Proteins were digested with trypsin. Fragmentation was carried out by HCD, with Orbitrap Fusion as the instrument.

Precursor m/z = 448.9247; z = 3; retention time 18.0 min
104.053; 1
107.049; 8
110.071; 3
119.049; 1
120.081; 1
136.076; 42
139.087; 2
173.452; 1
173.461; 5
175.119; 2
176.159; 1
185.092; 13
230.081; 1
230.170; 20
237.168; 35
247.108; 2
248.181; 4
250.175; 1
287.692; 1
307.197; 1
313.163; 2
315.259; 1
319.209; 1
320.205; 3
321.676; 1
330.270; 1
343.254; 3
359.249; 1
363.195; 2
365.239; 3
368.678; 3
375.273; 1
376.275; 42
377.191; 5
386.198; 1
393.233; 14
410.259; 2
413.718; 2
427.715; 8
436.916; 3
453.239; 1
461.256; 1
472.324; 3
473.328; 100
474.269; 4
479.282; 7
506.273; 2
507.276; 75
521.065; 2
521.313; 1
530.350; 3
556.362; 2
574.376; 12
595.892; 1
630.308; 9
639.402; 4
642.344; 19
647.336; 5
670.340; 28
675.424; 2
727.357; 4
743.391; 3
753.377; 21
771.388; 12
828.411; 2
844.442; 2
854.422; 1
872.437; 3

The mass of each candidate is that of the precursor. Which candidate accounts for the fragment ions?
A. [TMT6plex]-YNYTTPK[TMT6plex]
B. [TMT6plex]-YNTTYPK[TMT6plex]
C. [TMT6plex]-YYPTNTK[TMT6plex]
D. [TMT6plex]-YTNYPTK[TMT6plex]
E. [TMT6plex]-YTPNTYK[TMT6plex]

A, peptide [TMT6plex]-YNYTTPK[TMT6plex]. Ion matches (b and y): 11 for A, 6 for B, 2 for C, 5 for D and 2 for E.

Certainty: confident, 99%
Peak annotations:
y1 +K[TMT6plex] 376.275
y2 +P 473.328
y2²⁺ 237.168
y3 +T 574.376
y3²⁺ 287.692
y4 +T 675.424
b1 +[TMT6plex]-Y 393.233
b2 +N 507.276
b3 +Y 670.340
b4 +T 771.388
b5 +T 872.437
y1-NH3 359.249
y3-H2O 556.362
b4-H2O 753.377
b5-H2O 854.422
a1 365.239
a2 479.282
a3 642.344
a4 743.391
a5 844.442
immonium Y 136.076
tag ion 230.170